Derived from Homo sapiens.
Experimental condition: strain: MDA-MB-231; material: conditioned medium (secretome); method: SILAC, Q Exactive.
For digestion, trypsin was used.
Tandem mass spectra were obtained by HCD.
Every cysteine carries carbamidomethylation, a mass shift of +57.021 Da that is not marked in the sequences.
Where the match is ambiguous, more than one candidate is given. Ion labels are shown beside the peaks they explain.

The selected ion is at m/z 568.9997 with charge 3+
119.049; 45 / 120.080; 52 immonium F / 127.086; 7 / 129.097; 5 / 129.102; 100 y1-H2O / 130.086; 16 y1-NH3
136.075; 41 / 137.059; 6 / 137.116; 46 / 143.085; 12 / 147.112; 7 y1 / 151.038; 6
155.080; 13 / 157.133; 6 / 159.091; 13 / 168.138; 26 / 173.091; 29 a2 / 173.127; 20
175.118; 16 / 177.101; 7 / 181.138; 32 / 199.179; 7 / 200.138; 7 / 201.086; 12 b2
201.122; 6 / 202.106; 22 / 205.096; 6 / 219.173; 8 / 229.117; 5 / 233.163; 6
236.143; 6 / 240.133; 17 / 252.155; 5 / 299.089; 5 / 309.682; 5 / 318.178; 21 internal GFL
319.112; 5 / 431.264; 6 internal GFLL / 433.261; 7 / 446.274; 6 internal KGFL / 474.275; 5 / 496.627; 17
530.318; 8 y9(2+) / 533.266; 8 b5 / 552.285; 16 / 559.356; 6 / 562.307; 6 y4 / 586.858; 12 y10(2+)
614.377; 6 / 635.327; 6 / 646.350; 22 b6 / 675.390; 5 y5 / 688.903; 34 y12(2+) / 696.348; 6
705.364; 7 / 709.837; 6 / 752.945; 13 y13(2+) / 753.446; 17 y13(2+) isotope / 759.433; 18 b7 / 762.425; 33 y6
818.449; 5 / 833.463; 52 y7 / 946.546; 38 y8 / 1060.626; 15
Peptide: AEKGFLLLASLRQMK
ID confidence: confident, 99%
Alternatives: none
Modifications: none; Elemental formula: C77H133N21O20S; Theoretical neutral mass: 1703.9756 Da; Mass error: +1.0 ppm; Matched intensity: 50%; Cleavages seen: 10 of 14; Taxon: Homo sapiens